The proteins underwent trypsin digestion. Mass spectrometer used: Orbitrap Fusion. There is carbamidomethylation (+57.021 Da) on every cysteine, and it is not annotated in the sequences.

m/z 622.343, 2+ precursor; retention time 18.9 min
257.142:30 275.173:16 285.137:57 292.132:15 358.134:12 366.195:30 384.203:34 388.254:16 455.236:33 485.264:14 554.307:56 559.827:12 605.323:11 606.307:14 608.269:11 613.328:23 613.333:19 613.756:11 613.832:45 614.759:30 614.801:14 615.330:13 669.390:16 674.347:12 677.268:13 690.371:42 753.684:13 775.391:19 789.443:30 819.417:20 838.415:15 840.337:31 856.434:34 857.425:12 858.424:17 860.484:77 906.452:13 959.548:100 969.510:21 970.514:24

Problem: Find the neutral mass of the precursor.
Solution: Neutral mass: 1242.671 Da; formula: (m/z − 1.00728) × 2.

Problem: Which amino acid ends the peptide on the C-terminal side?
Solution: Lysine (K)

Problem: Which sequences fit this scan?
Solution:
  HFVAVSTNIQK - 99%

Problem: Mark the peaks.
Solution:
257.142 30 a2+
275.173 16 y2+
285.137 57 b2+
292.132 15 ?
358.134 12 ?
366.195 30 b3-H2O+
384.203 34 b3+
388.254 16 y3+
455.236 33 b4+
485.264 14 b9++
554.307 56 b5+
559.827 12 ?
605.323 11 ?
606.307 14 ?
608.269 11 ?
613.328 23 ?
613.333 19 parent-H2O++
613.756 11 ?
613.832 45 parent-NH3++
614.759 30 ?
614.801 14 ?
615.330 13 ?
669.390 16 ?
674.347 12 ?
677.268 13 ?
690.371 42 y6+
753.684 13 ?
775.391 19 ?
789.443 30 y7+
819.417 20 ?
838.415 15 b8-H2O+
840.337 31 ?
856.434 34 b8+
857.425 12 ?
858.424 17 ?
860.484 77 y8+
906.452 13 ?
959.548 100 y9+
969.510 21 b9+
970.514 24 b9+ M+1

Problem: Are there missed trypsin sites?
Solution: No site was missed.

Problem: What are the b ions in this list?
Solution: b2, b3, b4, b5, b8 and b9.

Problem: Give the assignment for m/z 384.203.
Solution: Peak at m/z 384.203, assigned b3+: the first 3 residues (HFV), charge 1+.

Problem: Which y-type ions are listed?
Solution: y2, y3, y6, y7, y8 and y9.